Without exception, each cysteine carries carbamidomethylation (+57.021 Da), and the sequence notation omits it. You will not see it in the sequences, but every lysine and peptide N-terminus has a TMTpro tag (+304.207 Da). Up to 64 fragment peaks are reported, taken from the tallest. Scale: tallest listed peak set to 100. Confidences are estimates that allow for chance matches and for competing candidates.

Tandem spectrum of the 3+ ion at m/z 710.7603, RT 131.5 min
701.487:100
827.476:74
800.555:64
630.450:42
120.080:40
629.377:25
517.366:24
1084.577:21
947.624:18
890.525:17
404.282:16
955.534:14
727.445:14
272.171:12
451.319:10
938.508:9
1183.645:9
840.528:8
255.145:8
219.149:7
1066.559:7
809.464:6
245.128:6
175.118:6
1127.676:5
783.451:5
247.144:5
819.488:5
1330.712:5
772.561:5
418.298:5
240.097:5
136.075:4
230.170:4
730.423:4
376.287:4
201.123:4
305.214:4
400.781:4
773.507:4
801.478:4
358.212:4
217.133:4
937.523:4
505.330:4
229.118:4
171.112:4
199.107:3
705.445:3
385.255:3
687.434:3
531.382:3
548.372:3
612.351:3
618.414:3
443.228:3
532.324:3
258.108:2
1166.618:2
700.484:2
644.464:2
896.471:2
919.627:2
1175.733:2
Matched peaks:
y1+ 175.118
y2+ 272.171
y3+ 385.255
y4+ 532.324
y5+ 629.377
y6+ 730.423
y7+ 827.476
y8+ 955.534
y9+ 1084.577
y10+ 1183.645
y11+ 1330.712
b1+ 404.282
b2+ 517.366
b3+ 630.450
b4+ 701.487
b5+ 800.555
b6+ 947.624
b8+ 1175.733
y2-NH3+ 255.145
y5-NH3+ 612.351
y7-H2O+ 809.464
y8-H2O+ 937.523
y8-NH3+ 938.508
y9-H2O+ 1066.559
y10-NH3+ 1166.618
a1+ 376.287
a5+ 772.561
a6+ 919.627
internal AV 171.112
internal PT 199.107
internal VE-CO 201.123
internal PF-CO 217.133
internal VF-CO 219.149
internal VE 229.118
internal EQ-H2O 240.097
internal PF 245.128
internal VF 247.144
internal EQ 258.108
internal PFL 358.212
internal PTPF 443.228
immonium F 120.080
whole tag 305.214
Suggested sequence: VLLAVFVEQPTPFLPR
Match probability: 99%
Monoisotopic mass: 2129.2573 Da; Precursor mass error: +0.8 ppm; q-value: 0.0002; Protein match: Multifunctional procollagen lysine hydroxylase and glycosyltransferase LH3 (Plod3, Q9R0E1); Location: 301-316; Precursor neutral mass: 2129.259 Da; Order not fixed by the main ion series: none

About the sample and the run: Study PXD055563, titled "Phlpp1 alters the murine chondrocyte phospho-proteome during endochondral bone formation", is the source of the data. Organism(s): Mus musculus. Experimental condition: material: chondrocytes; extract: total protein (unenriched); fraction: 06. Protein digestion was performed with trypsin. Mass spectrometer: Orbitrap Fusion Lumos.